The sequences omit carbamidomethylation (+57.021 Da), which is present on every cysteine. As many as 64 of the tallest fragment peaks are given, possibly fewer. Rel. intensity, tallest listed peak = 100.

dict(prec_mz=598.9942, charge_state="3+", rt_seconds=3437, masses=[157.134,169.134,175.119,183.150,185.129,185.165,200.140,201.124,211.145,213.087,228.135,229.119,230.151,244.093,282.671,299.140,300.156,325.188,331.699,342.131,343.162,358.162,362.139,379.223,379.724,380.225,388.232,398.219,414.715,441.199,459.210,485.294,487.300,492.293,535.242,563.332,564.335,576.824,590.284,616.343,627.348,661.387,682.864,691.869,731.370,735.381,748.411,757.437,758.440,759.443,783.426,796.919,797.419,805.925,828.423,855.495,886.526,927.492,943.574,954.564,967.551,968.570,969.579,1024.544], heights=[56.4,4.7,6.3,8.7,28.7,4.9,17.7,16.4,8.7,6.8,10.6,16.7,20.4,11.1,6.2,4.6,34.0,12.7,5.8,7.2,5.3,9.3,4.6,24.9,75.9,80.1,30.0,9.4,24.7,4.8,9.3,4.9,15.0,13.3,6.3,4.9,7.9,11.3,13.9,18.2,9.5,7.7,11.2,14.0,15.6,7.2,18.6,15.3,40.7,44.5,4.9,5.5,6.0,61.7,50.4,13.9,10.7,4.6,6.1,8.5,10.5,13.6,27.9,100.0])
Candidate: ALDLETKPVPDEVGVGR
Confidence: near certain
Alternative assignments: none
Mass error: +4.7 ppm
Explained intensity: 53%
Bond coverage: 13 of 16
Precursor neutral mass: 1793.961 Da
Fragment annotation: 157.134 = a2; 175.119 = y1; 185.129 = b2; 201.124 = int LD-28; 213.087 = int PD; 229.119 = int LD; 230.151 = int TK; 300.156 = b3; 342.131 = int PDE; 358.162 = int DLE; 388.232 = y4; 414.715 = y8^2+; 441.199 = int VPDE; 459.210 = int DLET; 487.300 = y5; 576.824 = y11^2+; 616.343 = y6; 627.348 = y12^2+; 682.864 = y13-18^2+; 691.869 = y13^2+; 731.370 = y7; 748.411 = y14^2+; 796.919 = y15-18^2+; 797.419 = y15-17^2+; 805.925 = y15^2+; 828.423 = y8; 927.492 = y9; 967.551 = b9; 1024.544 = y10

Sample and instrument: The sample originates from Cricetulus griseus. Sample conditions: strain: CHO-K1GS (non-antibody producing); material: cell pellet; medium: CD FortiCHO with 4 mM L-glutamine; treatment: cycloheximide before harvest; dose: 100 µg/ml for 5 min; time: 96 h (exponential phase). Digestion: trypsin. Which instrument and fragmentation? Orbitrap Eclipse and HCD.